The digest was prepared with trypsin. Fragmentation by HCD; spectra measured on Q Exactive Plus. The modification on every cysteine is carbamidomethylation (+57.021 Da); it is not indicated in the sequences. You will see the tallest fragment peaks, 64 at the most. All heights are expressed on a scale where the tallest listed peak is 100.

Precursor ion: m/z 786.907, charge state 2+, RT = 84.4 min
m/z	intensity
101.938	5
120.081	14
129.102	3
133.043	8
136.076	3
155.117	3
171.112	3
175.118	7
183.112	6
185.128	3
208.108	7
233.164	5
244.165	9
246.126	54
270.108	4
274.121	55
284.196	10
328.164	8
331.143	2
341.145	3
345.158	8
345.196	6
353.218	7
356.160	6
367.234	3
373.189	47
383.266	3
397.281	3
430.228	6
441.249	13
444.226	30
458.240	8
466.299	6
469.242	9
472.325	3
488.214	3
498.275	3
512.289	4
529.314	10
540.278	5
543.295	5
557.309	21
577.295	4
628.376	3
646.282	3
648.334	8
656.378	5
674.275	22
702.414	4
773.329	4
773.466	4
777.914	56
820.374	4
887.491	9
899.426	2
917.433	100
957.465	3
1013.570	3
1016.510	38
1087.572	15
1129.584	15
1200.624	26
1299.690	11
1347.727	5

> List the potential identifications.
CLVALVPGDAFGEPK
Estimated probability: 0.99

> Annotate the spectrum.
120.081 → F immonium
129.102 → y1-H2O
133.043 → a1
171.112 → VA internal
185.128 → AL internal
244.165 → y2
246.126 → a2
270.108 → PGD internal
274.121 → b2
284.196 → LVA internal
341.145 → PGDA internal
345.196 → a3
367.234 → LVPG internal
373.189 → b3
383.266 → VALV internal
397.281 → LVAL internal
430.228 → y4
444.226 → b4
488.214 → PGDAF internal
529.314 → a5
557.309 → b5
577.295 → y5
648.334 → y6
656.378 → b6
820.374 → y8
899.426 → y9-H2O
917.433 → y9
1016.510 → y10
1129.584 → y11
1299.690 → y13
Probably co-isolated: QPFLAENATEALLR (2+), giving y1 175.118, y4 472.325, y6 702.414, y8 887.491, y10 1087.572, y12 1347.727